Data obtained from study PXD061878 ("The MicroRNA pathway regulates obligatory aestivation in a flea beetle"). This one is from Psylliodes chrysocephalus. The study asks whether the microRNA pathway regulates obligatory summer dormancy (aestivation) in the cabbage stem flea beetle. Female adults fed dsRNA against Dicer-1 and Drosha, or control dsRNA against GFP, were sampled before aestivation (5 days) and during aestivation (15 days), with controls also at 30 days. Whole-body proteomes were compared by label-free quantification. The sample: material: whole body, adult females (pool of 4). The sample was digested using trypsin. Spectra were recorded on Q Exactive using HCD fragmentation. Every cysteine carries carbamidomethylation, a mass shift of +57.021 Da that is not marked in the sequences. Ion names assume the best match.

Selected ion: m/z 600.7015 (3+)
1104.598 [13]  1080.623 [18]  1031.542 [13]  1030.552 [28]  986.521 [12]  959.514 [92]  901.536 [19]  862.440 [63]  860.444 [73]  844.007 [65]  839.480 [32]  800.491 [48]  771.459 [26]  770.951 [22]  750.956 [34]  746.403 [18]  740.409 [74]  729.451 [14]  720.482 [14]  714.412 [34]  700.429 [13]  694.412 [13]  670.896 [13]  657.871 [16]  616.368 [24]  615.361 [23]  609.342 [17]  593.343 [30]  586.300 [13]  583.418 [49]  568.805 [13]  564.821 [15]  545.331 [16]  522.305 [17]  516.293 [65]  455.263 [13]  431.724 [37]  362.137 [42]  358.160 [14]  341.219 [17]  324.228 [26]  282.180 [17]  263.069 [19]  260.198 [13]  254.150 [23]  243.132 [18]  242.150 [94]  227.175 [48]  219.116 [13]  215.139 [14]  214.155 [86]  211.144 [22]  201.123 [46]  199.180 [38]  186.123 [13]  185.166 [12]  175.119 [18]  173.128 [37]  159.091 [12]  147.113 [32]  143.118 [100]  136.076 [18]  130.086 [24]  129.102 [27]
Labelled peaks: 147.113 is y(1) +K | 260.198 is y(2) +I | 583.418 is y(5) +PLL | 720.482 is y(6) +H | 694.412 is y(11)++ | 750.956 is y(12)++ +I | 800.491 is y(13)++ +V | 844.007 is y(14)++ +S | 201.123 is b(2) +LS | 1080.623 is b(9) | 609.342 is b(10)++ +H | 657.871 is b(11)++ +P | 714.412 is b(12)++ +L | 770.951 is b(13)++ +L | 129.102 is y(1)-H2O | 130.086 is y(1)-NH3 | 282.180 is b(3)-H2O | 173.128 is a(2) | 324.228 is internal PLL | 159.091 is Imm-W | 771.459 is b(13)++ isotope
Best hit: LSVIDRWPIHPLLIK, probability 99%
Monoisotopic mass: 1799.0822 Da | Matched intensity: 30% | Bonds covered: 10 of 14 | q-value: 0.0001 | Protein match: Ferrochelatase (PSYICH_LOCUS4228, A0A9P0G699) | Protein positions: 192-206 | Taxon: Psylliodes chrysocephalus